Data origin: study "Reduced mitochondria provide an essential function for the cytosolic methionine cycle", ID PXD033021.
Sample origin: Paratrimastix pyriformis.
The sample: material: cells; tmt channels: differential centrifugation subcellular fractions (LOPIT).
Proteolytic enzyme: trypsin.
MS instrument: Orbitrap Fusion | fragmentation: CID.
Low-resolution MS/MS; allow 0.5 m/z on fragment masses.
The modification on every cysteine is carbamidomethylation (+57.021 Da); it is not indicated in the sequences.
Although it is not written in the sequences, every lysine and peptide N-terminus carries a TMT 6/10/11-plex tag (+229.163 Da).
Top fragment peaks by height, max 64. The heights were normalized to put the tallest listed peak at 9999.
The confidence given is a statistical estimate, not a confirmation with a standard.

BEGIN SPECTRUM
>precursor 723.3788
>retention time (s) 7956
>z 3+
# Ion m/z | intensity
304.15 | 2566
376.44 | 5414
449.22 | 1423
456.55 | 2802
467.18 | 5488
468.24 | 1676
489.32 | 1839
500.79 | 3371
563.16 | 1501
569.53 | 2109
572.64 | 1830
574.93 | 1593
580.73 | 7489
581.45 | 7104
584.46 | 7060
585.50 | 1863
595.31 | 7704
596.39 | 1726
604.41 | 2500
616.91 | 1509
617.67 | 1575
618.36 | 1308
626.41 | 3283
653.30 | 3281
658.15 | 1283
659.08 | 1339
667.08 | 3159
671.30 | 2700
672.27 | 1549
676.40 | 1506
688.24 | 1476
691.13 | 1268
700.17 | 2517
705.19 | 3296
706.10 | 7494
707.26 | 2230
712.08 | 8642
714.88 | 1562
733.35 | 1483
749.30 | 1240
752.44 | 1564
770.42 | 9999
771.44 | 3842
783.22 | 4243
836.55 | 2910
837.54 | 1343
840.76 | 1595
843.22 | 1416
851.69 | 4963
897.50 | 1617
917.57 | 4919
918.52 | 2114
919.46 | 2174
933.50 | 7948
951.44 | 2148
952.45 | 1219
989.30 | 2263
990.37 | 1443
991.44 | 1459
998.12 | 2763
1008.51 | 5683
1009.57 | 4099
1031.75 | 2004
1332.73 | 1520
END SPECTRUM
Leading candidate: QLLSVFNEGDLQQYER [0.99]
Chemical formula: C93[13C]4H151N24[15N]O31 | Calculated monoisotopic mass: 2167.1112 Da | Error: +1.5 ppm | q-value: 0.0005 | From protein: 26S proteasome non-ATPase regulatory subunit 13 A (PAPYR_327, A0ABQ8UW10) | Residues: 229-244 | Organism: Paratrimastix pyriformis | Peptide ends: one end was not made by the enzyme | Order not fixed by the main ion series: Q1-L3, L11-Q12, E15-R16
Marked peaks: 304.15 = y2, 467.18 = y3, 595.31 = y4, 836.55 = y6, 951.44 = y7, 1008.51 = y8, 569.53 = y9^2, 626.41 = y10^2, 700.17 = y11^2, 749.30 = y12^2, 584.46 = b3, 671.30 = b4, 770.42 = b5, 917.57 = b6, 1031.75 = b7, 580.73 = b8^2, 1332.73 = b10, 667.08 = b10^2, 851.69 = b13^2, 449.22 = y3-H2O, 752.44 = b5-H2O, 658.15 = b10-H2O^2, 468.24 = y3+i, 585.50 = b3+i, 596.39 = y4+i, 672.27 = b4+i, 771.44 = b5+i, 837.54 = y6+i, 918.52 = b6+i, 952.45 = y7+i, 1009.57 = y8+i